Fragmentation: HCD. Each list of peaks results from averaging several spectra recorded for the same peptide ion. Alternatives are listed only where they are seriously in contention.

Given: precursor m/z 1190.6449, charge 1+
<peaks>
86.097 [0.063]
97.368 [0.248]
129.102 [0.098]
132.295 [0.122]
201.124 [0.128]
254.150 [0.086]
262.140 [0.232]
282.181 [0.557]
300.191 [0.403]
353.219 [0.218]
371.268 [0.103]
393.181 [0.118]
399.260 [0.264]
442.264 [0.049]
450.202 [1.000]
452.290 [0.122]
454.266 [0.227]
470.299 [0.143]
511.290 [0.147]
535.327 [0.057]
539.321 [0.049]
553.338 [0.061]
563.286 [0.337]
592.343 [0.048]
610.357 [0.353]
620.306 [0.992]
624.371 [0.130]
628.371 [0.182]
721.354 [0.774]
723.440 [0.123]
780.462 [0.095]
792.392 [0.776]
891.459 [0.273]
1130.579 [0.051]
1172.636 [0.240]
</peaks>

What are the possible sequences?
VTVVATGIGMDK - secure, 99%

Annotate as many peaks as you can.
m/z 262.14: y2
m/z 393.18: y3
m/z 450.20: y4
m/z 563.29: y5
m/z 620.31: y6
m/z 721.35: y7
m/z 792.39: y8
m/z 891.46: y9
m/z 201.12: b2
m/z 300.19: b3
m/z 399.26: b4
m/z 470.30: b5
m/z 628.37: b7
m/z 129.10: y1-H2O
m/z 553.34: b6-H2O
m/z 610.36: b7-H2O
m/z 723.44: b8-H2O
m/z 780.46: b9-H2O
m/z 371.27: a4
m/z 1172.64: parent-H2O
m/z 86.10: immonium L/I